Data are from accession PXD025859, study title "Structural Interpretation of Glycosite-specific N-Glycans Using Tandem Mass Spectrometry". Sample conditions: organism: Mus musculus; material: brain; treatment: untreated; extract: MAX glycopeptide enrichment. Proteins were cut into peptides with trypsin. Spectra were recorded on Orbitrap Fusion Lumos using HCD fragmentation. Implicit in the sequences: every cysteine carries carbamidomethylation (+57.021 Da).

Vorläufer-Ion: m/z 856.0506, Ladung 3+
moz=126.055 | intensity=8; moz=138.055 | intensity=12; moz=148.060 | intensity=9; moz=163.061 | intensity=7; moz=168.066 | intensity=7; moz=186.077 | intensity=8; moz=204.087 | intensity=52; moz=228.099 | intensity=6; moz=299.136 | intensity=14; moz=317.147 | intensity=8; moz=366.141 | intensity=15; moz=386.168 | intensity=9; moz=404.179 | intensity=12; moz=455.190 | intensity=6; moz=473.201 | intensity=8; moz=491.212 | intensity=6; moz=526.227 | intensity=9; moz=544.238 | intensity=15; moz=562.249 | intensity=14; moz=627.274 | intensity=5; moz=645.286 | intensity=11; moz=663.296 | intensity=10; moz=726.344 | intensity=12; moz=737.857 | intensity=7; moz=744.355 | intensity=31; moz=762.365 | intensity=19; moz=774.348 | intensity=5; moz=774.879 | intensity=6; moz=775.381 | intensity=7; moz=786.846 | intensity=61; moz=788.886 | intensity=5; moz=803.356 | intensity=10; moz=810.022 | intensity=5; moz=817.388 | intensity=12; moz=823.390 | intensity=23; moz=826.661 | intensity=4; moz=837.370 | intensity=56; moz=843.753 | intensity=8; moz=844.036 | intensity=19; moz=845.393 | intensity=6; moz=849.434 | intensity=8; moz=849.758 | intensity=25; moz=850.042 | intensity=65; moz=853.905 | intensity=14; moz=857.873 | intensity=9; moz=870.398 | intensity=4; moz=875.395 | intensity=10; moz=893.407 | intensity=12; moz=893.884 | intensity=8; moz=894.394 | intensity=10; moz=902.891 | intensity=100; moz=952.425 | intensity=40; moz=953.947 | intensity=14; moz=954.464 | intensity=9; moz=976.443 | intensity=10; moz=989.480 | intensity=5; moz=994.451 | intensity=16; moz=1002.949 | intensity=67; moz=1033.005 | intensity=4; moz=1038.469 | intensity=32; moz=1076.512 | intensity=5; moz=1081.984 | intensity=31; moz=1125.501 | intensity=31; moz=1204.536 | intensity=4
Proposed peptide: GTSASSQEESMENRGGLHDFSPSR
Match confidence: 0.60
What each peak is: 228.099 is b3-H2O; 299.136 is b4-H2O; 317.147 is b4; 386.168 is b5-H2O; 404.179 is b5; 473.201 is b6-H2O; 491.212 is b6; 774.348 is y21+++; 803.356 is y22+++; 845.393 is y7; 850.042 is precursor-H2O+++; 1038.469 is y18++; 1081.984 is y19++; 1125.501 is y20++; 1204.536 is y22++